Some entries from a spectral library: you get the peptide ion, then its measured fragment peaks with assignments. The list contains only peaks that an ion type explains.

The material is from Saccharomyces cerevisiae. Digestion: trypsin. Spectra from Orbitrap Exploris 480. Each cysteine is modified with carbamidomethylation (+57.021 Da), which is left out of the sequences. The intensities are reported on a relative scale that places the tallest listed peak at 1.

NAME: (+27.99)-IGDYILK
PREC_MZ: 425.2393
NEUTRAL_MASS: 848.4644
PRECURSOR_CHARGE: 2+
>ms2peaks
114.091:1.000 = a1
129.102:0.324 = y1-H2O
130.086:0.379 = y1-NH3
136.076:0.514 = imm Y
142.086:0.150 = b1
145.061:0.104 = int. GD-CO
147.113:0.631 = y1
173.056:0.114 = int. GD
199.108:0.164 = b2
242.187:0.052 = y2-H2O
249.160:0.078 = int. YI-CO
251.103:0.059 = int. DY-CO
260.196:0.469 = y2
277.154:0.100 = int. YI
279.099:0.078 = int. DY
286.141:0.038 = a3
296.123:0.162 = b3-H2O
314.134:0.197 = b3
336.120:0.315 = int. GDY
373.280:0.148 = y3
392.181:0.050 = int. DYI
416.234:0.208 = prec-H2O++
449.202:0.206 = a4
459.187:0.386 = b4-H2O
477.201:0.071 = b4
536.344:0.287 = y4
572.276:0.080 = b5-H2O
651.365:0.150 = y5
708.392:0.483 = y6
$$$$
Estimated confidence: 0.85

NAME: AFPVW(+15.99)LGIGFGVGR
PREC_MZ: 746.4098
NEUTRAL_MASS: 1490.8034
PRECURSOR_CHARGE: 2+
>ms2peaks
120.081:0.234 = imm F
143.119:0.093 = int. LG-CO
169.133:0.455 = int. PV-CO
171.112:0.068 = int. LG
191.118:0.203 = a2
197.128:0.294 = int. PV
219.114:0.133 = b2
288.171:0.065 = a3
316.166:0.189 = b3
388.232:0.080 = y4
399.203:0.241 = int. PVW(+15.99)
535.295:0.089 = y5
592.322:0.332 = y6
637.354:0.106 = y12++
705.406:0.072 = y7
762.423:0.883 = y8
875.512:0.342 = y9
1077.583:1.000 = y10
1176.639:0.198 = y11
1273.705:0.363 = y12
$$$$
Estimated confidence: 0.90